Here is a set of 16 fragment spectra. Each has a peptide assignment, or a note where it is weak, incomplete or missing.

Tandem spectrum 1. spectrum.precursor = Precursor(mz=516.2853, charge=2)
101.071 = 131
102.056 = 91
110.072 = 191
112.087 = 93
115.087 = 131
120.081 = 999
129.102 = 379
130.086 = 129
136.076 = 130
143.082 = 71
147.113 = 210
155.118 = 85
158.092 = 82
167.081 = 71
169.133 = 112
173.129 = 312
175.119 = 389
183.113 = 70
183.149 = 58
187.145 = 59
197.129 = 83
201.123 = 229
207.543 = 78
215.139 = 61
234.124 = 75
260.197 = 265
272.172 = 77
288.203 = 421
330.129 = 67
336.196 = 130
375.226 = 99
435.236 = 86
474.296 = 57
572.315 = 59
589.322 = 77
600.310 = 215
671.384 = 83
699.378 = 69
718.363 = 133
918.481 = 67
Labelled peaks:
147.113,y1 +K
260.197,y2 +L
375.226,y3 +D
474.296,y4 +V
589.322,y5 +D
718.363,y6 +E
918.481,y8 +SI
201.123,b2 +LS
129.102,y1-H2O
130.086,y1-NH3
183.113,b2-H2O
173.129,a2
330.129,internal-DVD
102.056,imm. E
Candidate sequences: {"LSIEDVDLK": "very high, 99%"}

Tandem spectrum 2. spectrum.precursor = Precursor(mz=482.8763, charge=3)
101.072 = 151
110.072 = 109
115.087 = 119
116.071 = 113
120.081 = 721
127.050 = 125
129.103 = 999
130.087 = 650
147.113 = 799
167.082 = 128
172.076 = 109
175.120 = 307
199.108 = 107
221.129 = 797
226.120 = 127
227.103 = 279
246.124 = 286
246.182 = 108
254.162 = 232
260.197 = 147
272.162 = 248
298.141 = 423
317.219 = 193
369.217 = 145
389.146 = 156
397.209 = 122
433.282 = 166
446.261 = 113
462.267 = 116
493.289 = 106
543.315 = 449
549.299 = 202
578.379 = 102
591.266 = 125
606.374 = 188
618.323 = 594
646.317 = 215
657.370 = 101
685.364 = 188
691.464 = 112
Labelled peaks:
147.113,y1 +K
246.182,y2 +V
317.219,y3 +A
446.261,y4 +E
543.315,y5 +P
272.162,y5^2
129.103,y1-H2O
130.087,y1-NH3
646.317,y12-H3PO4^2
127.050,b2-H3PO4
389.146,b4-H3PO4
298.141,internal-PEA
397.209,internal-PEAV
120.081,imm. F
Candidate sequences: {"GS(ph)FDKSSDPEAVK": "high, 85%", "GSFDKS(ph)SDPEAVK": "very low, 5%", "GSFDKSS(ph)DPEAVK": "very low, 5%"}

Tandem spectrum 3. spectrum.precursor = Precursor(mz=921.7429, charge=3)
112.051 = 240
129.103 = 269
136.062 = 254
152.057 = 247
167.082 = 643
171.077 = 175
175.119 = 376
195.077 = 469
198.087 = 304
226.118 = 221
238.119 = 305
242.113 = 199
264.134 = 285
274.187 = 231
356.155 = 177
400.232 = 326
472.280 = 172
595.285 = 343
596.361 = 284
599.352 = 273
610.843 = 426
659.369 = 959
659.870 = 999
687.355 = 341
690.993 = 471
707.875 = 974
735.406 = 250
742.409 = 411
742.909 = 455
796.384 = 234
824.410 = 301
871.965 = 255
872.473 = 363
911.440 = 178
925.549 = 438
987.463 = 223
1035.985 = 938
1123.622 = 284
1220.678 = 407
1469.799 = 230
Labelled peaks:
175.119,y1 +R
687.355,y7
824.410,y8 +H
911.440,y9 +S
987.463,y19^2
1035.985,y20^2 +P
198.087,b3-H2O
595.285,b8-H3PO4
Candidate sequences: {"GSAAAS(ph)PAPPTGQSIDSNYSHGAVNGNR": "low, 55%", "GS(ph)AAASPAPPTGQSIDSNYSHGAVNGNR": "very low, 5%"}

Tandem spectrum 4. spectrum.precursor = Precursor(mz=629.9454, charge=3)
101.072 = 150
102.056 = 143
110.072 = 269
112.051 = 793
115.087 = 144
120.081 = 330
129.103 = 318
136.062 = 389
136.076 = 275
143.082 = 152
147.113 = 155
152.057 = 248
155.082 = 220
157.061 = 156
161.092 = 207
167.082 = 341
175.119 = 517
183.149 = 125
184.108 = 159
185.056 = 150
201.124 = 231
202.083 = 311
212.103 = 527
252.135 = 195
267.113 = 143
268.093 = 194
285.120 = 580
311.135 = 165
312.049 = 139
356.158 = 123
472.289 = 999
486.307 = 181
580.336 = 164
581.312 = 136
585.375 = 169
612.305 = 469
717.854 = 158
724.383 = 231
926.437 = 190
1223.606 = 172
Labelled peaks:
175.119,y1 +R
472.289,y4 +PLS
724.383,y6 +HD
926.437,y8 +SD
1223.606,y11 +PSL
612.305,y11^2
717.854,y13^2 +PN
202.083,b2 +SN
185.056,b2-NH3
285.120,b3-H3PO4
356.158,b4-H3PO4
110.072,imm. H
Candidate sequences: {"SNT(ph)APNPSLSDHDPLSR": "very high, 98%"}

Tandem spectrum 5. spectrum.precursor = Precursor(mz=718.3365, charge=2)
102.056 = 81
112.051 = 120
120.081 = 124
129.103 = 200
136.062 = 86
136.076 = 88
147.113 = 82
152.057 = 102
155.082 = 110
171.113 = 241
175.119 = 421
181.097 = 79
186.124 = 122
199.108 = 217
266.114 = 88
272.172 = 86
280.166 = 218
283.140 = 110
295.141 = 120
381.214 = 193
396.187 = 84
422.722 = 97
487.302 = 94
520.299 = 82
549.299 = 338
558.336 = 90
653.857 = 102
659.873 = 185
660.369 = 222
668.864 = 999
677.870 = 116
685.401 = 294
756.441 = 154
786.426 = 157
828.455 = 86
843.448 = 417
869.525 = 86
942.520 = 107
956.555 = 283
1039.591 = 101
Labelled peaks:
175.119,y1 +R
786.426,y8
843.448,y9 +G
942.520,y10 +V
199.108,b2 +TP
181.097,b2-H2O
396.187,b5-H3PO4
171.113,a2
120.081,imm. F
Candidate sequences: {"TPGS(ph)AVGPGPGGFVR": "moderate, 70%", "T(ph)PGSAVGPGPGGFVR": "very low, 15%"}

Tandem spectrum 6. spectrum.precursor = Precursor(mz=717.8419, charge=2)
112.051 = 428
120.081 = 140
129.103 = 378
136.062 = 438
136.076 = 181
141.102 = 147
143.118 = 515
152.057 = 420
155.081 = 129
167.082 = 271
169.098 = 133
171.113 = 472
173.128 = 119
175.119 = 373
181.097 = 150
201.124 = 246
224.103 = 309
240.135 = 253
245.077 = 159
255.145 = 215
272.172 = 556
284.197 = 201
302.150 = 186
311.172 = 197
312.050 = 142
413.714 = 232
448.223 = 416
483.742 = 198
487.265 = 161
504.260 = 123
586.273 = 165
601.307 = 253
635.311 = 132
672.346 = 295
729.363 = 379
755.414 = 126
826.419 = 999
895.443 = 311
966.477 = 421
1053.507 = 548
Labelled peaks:
175.119,y1 +R
272.172,y2 +P
487.265,y4 +SQ
601.307,y5 +N
672.346,y6 +A
729.363,y7 +G
826.419,y8 +P
413.714,y8^2
171.113,b2 +GL
284.197,b3 +L
255.145,y2-NH3
895.443,y9-H3PO4
448.223,y9-H3PO4^2
966.477,y10-H3PO4
483.742,y10-H3PO4^2
1053.507,y11-H3PO4
143.118,a2
155.081,internal-PG
173.128,internal-LS-CO
201.124,internal-LS
Candidate sequences: {"GLLSAS(ph)PGANSQPR": "very high, 99%"}

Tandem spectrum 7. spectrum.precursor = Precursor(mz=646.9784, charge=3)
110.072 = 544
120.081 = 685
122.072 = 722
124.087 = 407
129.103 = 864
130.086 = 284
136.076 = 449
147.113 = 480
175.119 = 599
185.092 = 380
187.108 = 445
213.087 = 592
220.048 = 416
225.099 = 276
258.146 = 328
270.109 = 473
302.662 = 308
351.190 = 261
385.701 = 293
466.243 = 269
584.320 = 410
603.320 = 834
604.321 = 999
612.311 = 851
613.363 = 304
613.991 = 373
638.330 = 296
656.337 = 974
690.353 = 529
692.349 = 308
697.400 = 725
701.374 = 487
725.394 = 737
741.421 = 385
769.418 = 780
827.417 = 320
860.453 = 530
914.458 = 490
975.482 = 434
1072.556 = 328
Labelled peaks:
147.113,y1 +K
603.320,y5
690.353,y6 +S
860.453,y8 +GL
975.482,y9 +D
129.103,y1-H2O
130.086,y1-NH3
258.146,y2-H2O
656.337,b6-H3PO4
769.418,b7-H3PO4
270.109,internal-PDG
Candidate sequences: {"TSRDT(ph)LIPDGLSPMVEK": "low, 45%", "T(ph)SRDTLIPDGLSPMVEK": "very low, 25%", "TS(ph)RDTLIPDGLSPMVEK": "very low, 15%"}

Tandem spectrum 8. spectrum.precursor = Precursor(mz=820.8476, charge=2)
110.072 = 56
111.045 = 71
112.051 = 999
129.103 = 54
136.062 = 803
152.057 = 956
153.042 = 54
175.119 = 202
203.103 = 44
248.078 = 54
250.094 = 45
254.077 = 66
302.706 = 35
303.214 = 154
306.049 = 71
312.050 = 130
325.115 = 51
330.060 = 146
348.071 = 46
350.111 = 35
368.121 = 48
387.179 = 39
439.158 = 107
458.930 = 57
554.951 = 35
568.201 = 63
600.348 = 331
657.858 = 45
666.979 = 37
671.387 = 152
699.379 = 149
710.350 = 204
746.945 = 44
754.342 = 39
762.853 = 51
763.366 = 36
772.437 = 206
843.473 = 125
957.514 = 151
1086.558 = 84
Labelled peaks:
175.119,y1 +R
303.214,y2 +K
600.348,y5 +PAE
671.387,y6 +A
772.437,y7 +T
843.473,y8 +A
957.514,y9 +N
1086.558,y10 +E
Candidate sequences: {"GGSS(ph)DAENATAPAEKR": "moderate, 70%", "GGS(ph)SDAENATAPAEKR": "very low, 30%"}

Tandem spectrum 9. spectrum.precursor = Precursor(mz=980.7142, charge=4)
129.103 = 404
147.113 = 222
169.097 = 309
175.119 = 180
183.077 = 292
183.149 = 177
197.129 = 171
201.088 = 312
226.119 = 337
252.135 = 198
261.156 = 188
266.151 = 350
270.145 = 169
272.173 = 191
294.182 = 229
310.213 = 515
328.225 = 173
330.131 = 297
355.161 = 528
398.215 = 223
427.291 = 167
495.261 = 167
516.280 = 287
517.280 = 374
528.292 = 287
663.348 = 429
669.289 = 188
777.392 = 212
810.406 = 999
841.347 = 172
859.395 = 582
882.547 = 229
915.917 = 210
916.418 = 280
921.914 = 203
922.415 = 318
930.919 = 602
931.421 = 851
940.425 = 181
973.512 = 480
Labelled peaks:
147.113,y1 +K
261.156,y2 +N
495.261,y4 +SF
663.348,y6 +PA
777.392,y7 +N
973.512,y9 +PV
129.103,y1-H2O
Candidate sequences: {"SNQNLNAGVT(ph)PAADADQPQEPPAPATPITPVNPASFNK": "very low, 35%", "S(ph)NQNLNAGVTPAADADQPQEPPAPATPITPVNPASFNK": "very low, 10%", "SNQNLNAGVTPAADADQPQEPPAPAT(ph)PITPVNPASFNK": "very low, 5%"}

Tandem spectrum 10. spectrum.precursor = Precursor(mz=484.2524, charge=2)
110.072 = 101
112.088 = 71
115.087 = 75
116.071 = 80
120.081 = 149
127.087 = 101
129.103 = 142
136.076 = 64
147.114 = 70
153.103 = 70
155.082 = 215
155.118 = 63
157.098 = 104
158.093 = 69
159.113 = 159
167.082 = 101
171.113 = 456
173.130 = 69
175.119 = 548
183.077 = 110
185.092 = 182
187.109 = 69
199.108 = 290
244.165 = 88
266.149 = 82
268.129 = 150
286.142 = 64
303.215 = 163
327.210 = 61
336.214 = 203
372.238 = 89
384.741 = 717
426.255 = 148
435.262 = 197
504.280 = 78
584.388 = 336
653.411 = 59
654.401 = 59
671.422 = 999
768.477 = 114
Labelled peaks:
175.119,y1 +R
303.215,y2 +K
199.108,b2 +TP
286.142,b3 +S
158.093,y1-NH3
372.238,y3-H3PO4
584.388,y5-H3PO4
671.422,y6-H3PO4
336.214,y6-H3PO4^2
768.477,y7-H3PO4
384.741,y7-H3PO4^2
268.129,b3-H2O
171.113,a2
435.262,prec-H3PO4^2
157.098,internal-PS-CO
159.113,internal-SV-CO
167.082,internal-PS-H2O
185.092,internal-PS
187.109,internal-SV
112.088,imm. R-NH3
Candidate sequences: {"TPSVLS(ph)KR": "very high, 99%"}

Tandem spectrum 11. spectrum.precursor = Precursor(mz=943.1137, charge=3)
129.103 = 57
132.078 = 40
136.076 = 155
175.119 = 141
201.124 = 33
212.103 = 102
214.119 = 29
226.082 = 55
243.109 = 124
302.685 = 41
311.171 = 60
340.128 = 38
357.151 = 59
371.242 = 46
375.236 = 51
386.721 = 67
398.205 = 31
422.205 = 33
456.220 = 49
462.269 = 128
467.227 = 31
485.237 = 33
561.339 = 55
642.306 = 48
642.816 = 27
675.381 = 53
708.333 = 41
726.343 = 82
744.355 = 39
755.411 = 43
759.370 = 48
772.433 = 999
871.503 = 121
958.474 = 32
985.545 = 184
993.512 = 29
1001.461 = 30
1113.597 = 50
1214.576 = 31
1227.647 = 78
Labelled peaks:
175.119,y1 +R
375.236,y3 +SL
462.269,y4 +S
561.339,y5 +V
675.381,y6 +N
772.433,y7 +P
386.721,y7^2
871.503,y8 +V
985.545,y9 +N
1113.597,y10 +Q
1227.647,y11 +N
993.512,y19^2
201.124,b2 +IS
755.411,y7-NH3
398.205,b5-H2O
485.237,b6-H2O
744.355,b9-H3PO4
212.103,internal-PN
214.119,internal-VN
243.109,internal-NQ
311.171,internal-NVP
357.151,internal-NQN
456.220,internal-VNQN
136.076,imm. Y
Candidate sequences: {"ISGTGSGTT(ph)PPGSTYGVNQNVPNVSSLR": "low, 50%", "ISGTGSGT(ph)TPPGSTYGVNQNVPNVSSLR": "very low, 10%", "ISGTGS(ph)GTTPPGSTYGVNQNVPNVSSLR": "very low, 10%", "ISGT(ph)GSGTTPPGSTYGVNQNVPNVSSLR": "very low, 10%"}

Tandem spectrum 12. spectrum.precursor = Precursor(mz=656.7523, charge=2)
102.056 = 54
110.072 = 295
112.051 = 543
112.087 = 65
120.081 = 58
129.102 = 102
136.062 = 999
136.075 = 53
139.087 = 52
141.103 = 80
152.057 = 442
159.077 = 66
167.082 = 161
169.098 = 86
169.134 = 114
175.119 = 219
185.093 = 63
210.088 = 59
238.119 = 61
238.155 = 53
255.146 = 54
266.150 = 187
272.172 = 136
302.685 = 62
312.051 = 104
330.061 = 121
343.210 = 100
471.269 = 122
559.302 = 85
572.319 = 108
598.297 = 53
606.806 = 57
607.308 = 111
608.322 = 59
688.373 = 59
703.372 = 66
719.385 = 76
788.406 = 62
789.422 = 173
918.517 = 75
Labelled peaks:
175.119,y1 +R
343.210,y3 +PA
471.269,y5 +GA
572.319,y6 +T
719.385,y7 +F
159.077,b2 +GT
788.406,y8-H3PO4
112.087,imm. R-NH3
120.081,imm. F
Candidate sequences: {"GTS(ph)TS(ph)FTGAPAR": "low, 40%", "GTST(ph)S(ph)FTGAPAR": "low, 40%", "GTS(ph)T(ph)SFTGAPAR": "very low, 5%"}

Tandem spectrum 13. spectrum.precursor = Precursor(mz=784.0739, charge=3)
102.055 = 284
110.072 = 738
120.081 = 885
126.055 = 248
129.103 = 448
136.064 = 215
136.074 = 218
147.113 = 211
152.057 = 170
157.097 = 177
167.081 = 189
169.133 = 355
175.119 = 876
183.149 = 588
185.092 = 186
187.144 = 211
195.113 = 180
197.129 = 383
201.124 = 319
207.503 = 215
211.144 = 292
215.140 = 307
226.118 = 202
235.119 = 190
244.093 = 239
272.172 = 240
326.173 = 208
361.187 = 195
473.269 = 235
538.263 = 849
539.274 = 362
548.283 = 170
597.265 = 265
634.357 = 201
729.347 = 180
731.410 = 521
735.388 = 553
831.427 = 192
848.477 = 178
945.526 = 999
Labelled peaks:
147.113,y1 +K
735.388,y7
848.477,y8 +I
945.526,y9 +P
473.269,y9^2
597.265,b10^2
129.103,y1-H2O
634.357,y13-H2O^2
548.283,b10-H3PO4^2
102.055,imm. E
Candidate sequences: {"RKS(ph)QELNEAGVIPISGTTLEK": "high, 90%"}

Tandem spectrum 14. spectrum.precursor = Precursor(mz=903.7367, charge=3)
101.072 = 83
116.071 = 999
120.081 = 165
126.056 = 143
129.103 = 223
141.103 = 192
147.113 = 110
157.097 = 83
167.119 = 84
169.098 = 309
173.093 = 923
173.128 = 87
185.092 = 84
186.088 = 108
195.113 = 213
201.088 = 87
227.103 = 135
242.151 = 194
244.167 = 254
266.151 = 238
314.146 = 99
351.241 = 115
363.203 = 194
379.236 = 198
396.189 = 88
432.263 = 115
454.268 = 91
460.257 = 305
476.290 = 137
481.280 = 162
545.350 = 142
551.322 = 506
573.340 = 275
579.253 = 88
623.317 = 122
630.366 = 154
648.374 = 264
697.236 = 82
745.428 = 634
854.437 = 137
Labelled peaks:
116.071,y1 +P
173.093,y2 +G
454.268,y5 +PAL
551.322,y6 +P
648.374,y7 +P
745.428,y8 +P
242.151,b2 +IQ
141.103,internal-PA-CO
167.119,internal-PP-CO
169.098,internal-PA
186.088,internal-QG
195.113,internal-PP
201.088,internal-AE
227.103,internal-PE
266.151,internal-PPA
314.146,internal-QGQ
363.203,internal-PPPA
379.236,internal-PPAL
460.257,internal-PPPPA
476.290,internal-PPPAL
573.340,internal-PPPPAL
101.072,imm. Q
Candidate sequences: {"IQGQVAEES(ph)PEDSGNDEVPPPPALGP": "moderate, 70%", "IQGQVAEESPEDS(ph)GNDEVPPPPALGP": "very low, 20%"}

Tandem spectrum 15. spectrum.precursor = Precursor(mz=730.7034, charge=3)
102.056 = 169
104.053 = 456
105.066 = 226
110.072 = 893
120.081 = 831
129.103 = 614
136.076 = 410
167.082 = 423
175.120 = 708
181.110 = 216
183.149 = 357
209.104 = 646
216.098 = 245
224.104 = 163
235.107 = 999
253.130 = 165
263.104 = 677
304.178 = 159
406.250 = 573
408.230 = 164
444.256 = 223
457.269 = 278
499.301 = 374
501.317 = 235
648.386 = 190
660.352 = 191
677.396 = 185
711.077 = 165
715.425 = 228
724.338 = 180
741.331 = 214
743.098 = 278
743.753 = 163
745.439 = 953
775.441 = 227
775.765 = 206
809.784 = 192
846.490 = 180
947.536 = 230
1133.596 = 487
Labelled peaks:
175.120,y1 +R
501.317,y5
648.386,y6 +F
745.439,y7 +P
846.490,y8 +T
947.536,y9 +T
1133.596,y11 +GE
209.104,b2 +HA
304.178,b3-H2O
181.110,a2
102.056,imm. E
110.072,imm. H
120.081,imm. F
Candidate sequences: {"HAIKETS(ph)PIGETTPFGIVGR": "moderate, 75%", "HAIKET(ph)SPIGETTPFGIVGR": "very low, 10%"}

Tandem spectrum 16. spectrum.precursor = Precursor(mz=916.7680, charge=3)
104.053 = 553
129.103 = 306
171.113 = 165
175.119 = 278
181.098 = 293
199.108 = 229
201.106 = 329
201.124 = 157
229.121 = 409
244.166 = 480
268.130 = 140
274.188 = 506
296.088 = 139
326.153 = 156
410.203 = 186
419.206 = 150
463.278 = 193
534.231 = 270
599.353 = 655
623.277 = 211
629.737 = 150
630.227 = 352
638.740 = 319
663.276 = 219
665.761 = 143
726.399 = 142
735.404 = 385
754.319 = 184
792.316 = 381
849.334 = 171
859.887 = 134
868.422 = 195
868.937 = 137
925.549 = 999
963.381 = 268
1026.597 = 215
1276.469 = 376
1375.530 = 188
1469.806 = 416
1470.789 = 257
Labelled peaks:
175.119,y1 +R
274.188,y2 +V
599.353,y5 +PVE
925.549,y8 +PTK
463.278,y8^2
1026.597,y9 +T
1469.806,y14
735.404,y14^2
326.153,b3 +MPP
726.399,y14-H2O^2
754.319,b8-H3PO4
201.106,a2
171.113,internal-PT-CO
181.098,internal-PT-H2O
199.108,internal-PT
201.124,internal-VE-CO
229.121,internal-VE
410.203,internal-PPSQ
104.053,imm. M
Candidate sequences: {"MPPSQSGS(ph)PGSSVPTSSATPTKPVEVR": "low, 45%", "MPPSQS(ph)GSPGSSVPTSSATPTKPVEVR": "very low, 20%", "MPPS(ph)QSGSPGSSVPTSSATPTKPVEVR": "very low, 10%", "MPPSQSGSPGSS(ph)VPTSSATPTKPVEVR": "very low, 5%"}

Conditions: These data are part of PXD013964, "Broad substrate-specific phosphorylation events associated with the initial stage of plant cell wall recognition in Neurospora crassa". The sample is from Neurospora crassa. Proteins were subjected to digestion with trypsin. Spectra from Q Exactive.